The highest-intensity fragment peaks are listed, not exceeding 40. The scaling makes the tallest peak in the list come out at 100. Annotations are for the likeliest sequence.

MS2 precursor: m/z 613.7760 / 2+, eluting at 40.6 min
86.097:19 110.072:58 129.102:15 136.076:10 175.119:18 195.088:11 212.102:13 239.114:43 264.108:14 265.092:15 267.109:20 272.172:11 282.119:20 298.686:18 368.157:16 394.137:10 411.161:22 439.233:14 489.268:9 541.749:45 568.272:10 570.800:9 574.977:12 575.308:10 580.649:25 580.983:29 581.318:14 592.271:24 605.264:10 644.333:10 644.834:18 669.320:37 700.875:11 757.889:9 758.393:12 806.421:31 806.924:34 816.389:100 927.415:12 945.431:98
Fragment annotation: 175.119 y1 | 439.233 y3 | 568.272 y4 | 669.320 y5 | 816.389 y6 | 945.431 y7 | 541.749 y8 2+ | 282.119 b2 | 411.161 b3 | 927.415 y7-H2O | 264.108 b2-H2O | 605.264 precursor-NH3 2+ | 239.114 internal HE-CO | 267.109 internal HE | 110.072 imm H | 136.076 imm Y
Interpretation: [+43.0058]-THEFTEYTR
Posterior probability: 0.99
Chemical formula: C53H75N15O19; Monoisotopic mass: 1225.5364 Da; Precursor error: +0.9 ppm; Share of listed intensity explained: 58%; Backbone bonds with an ion: 7 of 8; Stretches of unproven order: Y7-T8

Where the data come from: Species of origin: Homo sapiens. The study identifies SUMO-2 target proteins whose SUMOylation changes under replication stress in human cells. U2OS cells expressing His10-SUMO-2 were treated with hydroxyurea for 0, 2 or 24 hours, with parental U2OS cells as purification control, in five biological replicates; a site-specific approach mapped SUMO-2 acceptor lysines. Conditions of this sample: strain: U2OS; treatment: untreated; time: 0 h; extract: His10-SUMO-2 conjugate purification (denaturing). Proteins were digested with trypsin. For these spectra the fragmentation method was HCD.